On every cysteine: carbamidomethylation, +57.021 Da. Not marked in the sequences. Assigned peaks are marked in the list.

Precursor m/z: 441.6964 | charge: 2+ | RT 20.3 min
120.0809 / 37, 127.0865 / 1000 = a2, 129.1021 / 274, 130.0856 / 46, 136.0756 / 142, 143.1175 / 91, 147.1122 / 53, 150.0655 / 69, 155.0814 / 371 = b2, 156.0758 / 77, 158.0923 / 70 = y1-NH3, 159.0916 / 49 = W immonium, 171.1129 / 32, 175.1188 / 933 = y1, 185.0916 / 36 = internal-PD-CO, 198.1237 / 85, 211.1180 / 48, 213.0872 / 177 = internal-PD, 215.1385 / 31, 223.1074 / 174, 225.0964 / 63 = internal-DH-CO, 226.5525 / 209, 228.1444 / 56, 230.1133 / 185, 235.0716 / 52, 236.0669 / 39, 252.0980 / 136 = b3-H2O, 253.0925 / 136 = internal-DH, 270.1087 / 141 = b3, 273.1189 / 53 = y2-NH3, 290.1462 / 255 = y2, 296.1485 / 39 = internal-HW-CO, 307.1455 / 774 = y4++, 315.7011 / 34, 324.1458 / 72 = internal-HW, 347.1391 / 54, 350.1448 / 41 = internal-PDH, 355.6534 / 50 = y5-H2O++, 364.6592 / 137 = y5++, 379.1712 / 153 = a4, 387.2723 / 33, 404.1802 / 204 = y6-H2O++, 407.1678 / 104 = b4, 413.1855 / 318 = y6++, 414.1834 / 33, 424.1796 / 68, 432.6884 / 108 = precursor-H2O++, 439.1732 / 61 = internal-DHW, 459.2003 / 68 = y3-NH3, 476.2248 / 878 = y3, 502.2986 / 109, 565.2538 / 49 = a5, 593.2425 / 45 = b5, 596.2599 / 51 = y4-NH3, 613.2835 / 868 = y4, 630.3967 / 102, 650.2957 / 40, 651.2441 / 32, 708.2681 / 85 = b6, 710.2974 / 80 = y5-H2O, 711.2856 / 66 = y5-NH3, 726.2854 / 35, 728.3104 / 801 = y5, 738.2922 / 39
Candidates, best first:
* GPDHWDR (confidence 0.99)
PTMs: none
Chemical formula: C38H51N13O12
Calculated mass: 881.3780 Da
Error: +0.3 ppm
Explained intensity: 79%
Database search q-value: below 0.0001
Measured neutral mass: 881.378 Da
Cleavage: one end was not made by the enzyme

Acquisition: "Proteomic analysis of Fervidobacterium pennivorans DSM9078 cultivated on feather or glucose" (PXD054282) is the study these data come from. Taxon: Fervidobacterium pennivorans DSM 9078. Experimental condition: strain: DSM 9078; genome: CP003260. The digest was prepared with trypsin. The mass spectrometer was Orbitrap Exploris 480.